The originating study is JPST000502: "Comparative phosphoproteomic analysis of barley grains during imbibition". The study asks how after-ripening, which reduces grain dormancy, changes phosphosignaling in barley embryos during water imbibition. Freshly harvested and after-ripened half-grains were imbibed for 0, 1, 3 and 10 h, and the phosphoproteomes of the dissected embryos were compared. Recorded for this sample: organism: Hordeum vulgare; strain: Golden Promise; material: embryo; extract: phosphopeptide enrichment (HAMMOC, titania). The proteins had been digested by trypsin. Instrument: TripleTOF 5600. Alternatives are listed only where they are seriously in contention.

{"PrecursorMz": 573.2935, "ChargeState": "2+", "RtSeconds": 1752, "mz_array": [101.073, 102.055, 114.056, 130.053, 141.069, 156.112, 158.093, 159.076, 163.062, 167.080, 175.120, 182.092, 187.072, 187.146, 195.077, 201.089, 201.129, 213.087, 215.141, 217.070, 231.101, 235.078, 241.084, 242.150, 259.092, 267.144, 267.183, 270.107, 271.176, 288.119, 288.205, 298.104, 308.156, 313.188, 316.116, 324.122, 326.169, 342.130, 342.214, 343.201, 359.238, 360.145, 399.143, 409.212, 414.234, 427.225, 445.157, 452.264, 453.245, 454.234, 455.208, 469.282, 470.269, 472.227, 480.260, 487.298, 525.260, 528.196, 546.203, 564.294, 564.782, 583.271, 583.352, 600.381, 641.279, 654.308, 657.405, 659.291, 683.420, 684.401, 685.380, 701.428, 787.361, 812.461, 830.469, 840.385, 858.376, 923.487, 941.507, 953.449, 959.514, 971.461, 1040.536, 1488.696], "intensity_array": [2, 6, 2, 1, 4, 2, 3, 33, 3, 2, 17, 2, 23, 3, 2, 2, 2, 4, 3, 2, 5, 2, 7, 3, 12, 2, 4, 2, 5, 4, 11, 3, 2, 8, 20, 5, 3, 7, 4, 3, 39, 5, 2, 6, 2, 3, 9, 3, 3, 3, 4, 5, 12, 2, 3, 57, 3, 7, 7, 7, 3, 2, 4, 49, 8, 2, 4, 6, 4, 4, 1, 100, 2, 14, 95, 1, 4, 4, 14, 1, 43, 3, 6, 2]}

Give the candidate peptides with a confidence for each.
DAEETLQALR
Probability: 0.99

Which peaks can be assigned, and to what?
102.055 imm E; 158.093 y1-NH3; 159.076 a2; 175.120 y1; 187.072 b2; 201.089 internal AE; 242.150 internal LQ; 259.092 internal EE; 271.176 y2-NH3; 288.119 a3; 288.205 y2; 298.104 b3-H2O; 313.188 internal LQA; 316.116 b3; 342.214 y3-NH3; 359.238 y3; 414.234 internal TLQA; 445.157 b4; 470.269 y4-NH3; 480.260 y8++; 487.298 y4; 528.196 b5-H2O; 546.203 b5; 564.294 prec-H2O++; 564.782 prec-NH3++; 583.352 y5-NH3; 600.381 y5; 641.279 b6-H2O; 659.291 b6; 683.420 y6-H2O; 684.401 y6-NH3; 701.428 y6; 787.361 b7; 812.461 y7-H2O; 830.469 y7; 840.385 b8-H2O; 858.376 b8; 941.507 y8-H2O; 953.449 b9-H2O; 959.514 y8; 971.461 b9

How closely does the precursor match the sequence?
0.0 ppm, based on a calculated m/z of 573.2935.

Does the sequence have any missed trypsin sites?
No missed sites.

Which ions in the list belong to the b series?
b2, b3, b4, b5, b6, b7, b8 and b9.

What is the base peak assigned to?
The annotation at m/z 701.428 is y6, which stands for the last 6 residues (TLQALR), charge 1+.